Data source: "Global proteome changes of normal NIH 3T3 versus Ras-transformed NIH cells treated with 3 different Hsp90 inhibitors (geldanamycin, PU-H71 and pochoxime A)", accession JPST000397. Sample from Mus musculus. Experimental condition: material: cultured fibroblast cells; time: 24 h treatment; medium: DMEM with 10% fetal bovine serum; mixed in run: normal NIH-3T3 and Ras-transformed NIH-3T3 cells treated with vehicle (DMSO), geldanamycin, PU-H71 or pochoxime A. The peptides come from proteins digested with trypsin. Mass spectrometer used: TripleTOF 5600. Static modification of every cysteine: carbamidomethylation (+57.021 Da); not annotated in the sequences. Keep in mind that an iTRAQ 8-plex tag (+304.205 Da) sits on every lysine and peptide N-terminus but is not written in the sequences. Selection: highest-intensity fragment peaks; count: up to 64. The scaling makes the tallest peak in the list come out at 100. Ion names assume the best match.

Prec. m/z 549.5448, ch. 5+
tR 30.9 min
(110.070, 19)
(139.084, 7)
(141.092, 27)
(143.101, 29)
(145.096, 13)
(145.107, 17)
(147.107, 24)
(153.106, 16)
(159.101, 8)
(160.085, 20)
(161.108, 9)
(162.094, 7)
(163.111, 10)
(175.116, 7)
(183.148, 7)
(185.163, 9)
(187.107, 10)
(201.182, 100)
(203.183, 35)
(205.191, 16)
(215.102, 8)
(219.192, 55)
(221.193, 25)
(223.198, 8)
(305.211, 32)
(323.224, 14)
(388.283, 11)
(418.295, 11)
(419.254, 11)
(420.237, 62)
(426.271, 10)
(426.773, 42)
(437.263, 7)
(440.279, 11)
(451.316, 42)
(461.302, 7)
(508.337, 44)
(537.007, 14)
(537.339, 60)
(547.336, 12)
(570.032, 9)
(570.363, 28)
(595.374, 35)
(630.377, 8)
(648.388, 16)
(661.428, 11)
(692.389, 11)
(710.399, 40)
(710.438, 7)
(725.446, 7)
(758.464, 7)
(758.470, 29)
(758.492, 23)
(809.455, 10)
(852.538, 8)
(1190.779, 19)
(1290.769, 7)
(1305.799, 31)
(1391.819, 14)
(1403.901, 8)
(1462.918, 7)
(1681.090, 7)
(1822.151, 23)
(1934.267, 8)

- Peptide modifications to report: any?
  No, nothing to report.

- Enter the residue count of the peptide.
  The peptide is 14 residues long.

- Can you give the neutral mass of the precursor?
  Applying (m/z − 1.00728) × 5 yields 2742.688 Da.

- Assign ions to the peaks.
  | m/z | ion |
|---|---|
| 451.316 | y1 |
| 508.337 | y2 |
| 595.374 | y3 |
| 710.399 | y4 |
| 809.455 | y5 |
| 420.237 | b1 |
| 852.538 | b2 |
| 426.773 | b2^2 |
| 537.339 | b6^3 |
| 570.363 | b7^3 |
| 1822.151 | b8 |
| 692.389 | y4-H2O |
| 758.470 | int. PLKD |
| 305.211 | tag ion |

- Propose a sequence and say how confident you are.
  #1 DKPLKDVIIVDSGK	99%